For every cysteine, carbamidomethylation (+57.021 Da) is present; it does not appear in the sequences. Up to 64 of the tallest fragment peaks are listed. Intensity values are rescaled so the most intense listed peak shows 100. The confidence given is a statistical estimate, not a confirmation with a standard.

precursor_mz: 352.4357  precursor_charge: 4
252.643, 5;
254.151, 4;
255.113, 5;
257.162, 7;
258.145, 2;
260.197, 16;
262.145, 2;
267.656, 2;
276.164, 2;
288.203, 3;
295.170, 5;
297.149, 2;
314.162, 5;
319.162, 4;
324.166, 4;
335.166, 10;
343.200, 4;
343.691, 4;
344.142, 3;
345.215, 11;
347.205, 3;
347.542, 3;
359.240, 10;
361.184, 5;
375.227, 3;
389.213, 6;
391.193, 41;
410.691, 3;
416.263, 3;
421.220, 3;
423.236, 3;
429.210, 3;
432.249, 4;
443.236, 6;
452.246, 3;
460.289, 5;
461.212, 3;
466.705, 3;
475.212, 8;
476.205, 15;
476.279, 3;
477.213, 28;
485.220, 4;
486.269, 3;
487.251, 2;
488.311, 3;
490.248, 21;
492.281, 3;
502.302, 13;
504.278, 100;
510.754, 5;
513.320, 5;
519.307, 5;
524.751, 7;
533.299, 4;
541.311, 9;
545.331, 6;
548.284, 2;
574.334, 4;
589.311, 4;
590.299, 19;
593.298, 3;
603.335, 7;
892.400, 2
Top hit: KPYDCREVIAR [very likely]
Modified residues: only the fixed ones
Calculated mass: 1405.7136 Da
Explained intensity: 9%
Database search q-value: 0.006
Residues the ladder does not order: K1-Y3, C5-R6, I9-R11
Fragment ions:
359.240,y3+
389.213,b3+
410.691,b6++
443.236,y7-H2O++
452.246,y7++
466.705,b7-NH3++
475.212,b7++
524.751,b8++

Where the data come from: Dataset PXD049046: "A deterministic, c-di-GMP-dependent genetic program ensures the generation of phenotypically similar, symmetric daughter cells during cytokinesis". Sample species: Myxococcus xanthus. Sample details: material: cells; treatment: biotin 100 µM and cephalexin 35 µg/ml; time: 4 h; medium: 1% CTT liquid medium; extract: streptavidin enrichment of biotinylated proteins, on-bead tryptic digest. enzyme=trypsin. Data were collected with HCD fragmentation on Orbitrap Exploris 480.